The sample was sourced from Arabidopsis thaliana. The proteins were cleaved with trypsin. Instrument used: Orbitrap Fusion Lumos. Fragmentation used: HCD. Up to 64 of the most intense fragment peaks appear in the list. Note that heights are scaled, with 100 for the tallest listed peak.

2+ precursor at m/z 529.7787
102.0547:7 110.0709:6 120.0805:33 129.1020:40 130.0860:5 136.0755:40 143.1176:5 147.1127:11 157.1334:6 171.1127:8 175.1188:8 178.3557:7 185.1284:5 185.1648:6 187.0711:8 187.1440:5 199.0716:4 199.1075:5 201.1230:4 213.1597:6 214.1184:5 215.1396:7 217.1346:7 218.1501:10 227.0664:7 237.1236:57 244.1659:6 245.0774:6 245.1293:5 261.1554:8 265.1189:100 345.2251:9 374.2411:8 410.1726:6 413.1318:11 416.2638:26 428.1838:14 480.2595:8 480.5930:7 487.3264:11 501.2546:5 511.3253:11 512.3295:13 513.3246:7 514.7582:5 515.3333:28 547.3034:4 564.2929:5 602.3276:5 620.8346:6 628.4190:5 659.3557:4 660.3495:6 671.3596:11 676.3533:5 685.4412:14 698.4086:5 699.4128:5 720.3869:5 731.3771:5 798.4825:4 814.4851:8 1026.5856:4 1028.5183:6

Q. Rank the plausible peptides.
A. EDEGLVAGIR
Match confidence: high, 99%

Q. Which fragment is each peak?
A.
* 102.0547 = a1
* 175.1188 = y1
* 227.0664 = b2-H2O
* 245.0774 = b2
* 345.2251 = y3
* 413.1318 = b4-H2O
* 416.2638 = y4
* 515.3333 = y5
* 628.4190 = y6
* 685.4412 = y7
* 814.4851 = y8

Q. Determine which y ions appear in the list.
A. y1, y3, y4, y5, y6, y7 and y8.

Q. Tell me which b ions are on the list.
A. b2.

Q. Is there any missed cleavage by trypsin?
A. Zero.

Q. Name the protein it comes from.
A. Probable cytosolic oligopeptidase A (CYOP, Q949P2), residues 496 to 505 (shared; other genes: 1).